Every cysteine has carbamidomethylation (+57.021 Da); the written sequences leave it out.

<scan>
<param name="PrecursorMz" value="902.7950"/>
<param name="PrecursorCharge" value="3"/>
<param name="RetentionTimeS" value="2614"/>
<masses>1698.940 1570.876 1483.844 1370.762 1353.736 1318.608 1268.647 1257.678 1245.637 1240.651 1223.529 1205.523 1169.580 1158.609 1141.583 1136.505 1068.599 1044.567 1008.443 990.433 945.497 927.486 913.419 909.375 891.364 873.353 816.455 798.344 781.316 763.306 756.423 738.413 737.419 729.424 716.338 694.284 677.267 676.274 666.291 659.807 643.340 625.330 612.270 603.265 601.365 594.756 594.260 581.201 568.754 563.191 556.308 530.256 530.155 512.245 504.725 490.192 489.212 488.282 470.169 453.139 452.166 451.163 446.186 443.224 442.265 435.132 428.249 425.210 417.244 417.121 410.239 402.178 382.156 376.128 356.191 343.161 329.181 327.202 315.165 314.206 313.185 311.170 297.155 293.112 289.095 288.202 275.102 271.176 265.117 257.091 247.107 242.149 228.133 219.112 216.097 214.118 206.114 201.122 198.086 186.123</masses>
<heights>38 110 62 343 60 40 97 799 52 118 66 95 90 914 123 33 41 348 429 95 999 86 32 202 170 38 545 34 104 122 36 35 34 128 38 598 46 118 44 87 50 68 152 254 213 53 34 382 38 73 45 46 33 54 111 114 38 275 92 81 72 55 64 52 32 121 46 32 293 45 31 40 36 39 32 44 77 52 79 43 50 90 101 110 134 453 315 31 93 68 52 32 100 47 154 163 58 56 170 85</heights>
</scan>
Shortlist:
1. [+42.0106]-YSCQLNQVQSLIVSVESQLAEIR - 0.90
Modified residues: acetylation on the N-terminus | Chemical formula: C116H192N32O40S | Theoretical neutral mass: 2705.3694 Da | Precursor error: -2.3 ppm | Share of listed intensity explained: 45% | Neutral mass: 2705.363 Da | Order taken from the database: Y1-S2, N6-S14, I22-R23
Interpreted peaks: 288.202 y2 | 417.244 y3 | 488.282 y4 | 601.365 y5 | 729.424 y6 | 816.455 y7 | 945.497 y8 | 1044.567 y9 | 293.112 b2 | 453.139 b3 | 581.201 b4 | 694.284 b5 | 271.176 y2-NH3 | 927.486 y8-H2O | 275.102 b2-H2O | 435.132 b3-H2O | 563.191 b4-H2O | 676.274 b5-H2O | 265.117 a2 | 666.291 a5 | 297.155 internal VQS-H2O | 311.170 internal QSL-H2O | 313.185 internal QLA | 314.206 internal SLI | 315.165 internal VQS | 329.181 internal QSL | 356.191 internal QLN | 376.128 internal SCQ | 402.178 internal CQL | 428.249 internal VQSL | 442.265 internal QSLI | 443.224 internal QVQS | 489.212 internal SCQL

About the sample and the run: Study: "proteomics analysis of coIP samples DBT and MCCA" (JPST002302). Sample source (organism): Mus musculus. Conditions of this sample: genotype: wild type; treatment: anti-MCCA antibody pull-down. Peptides were generated by digestion with trypsin. Acquired on Q Exactive with HCD.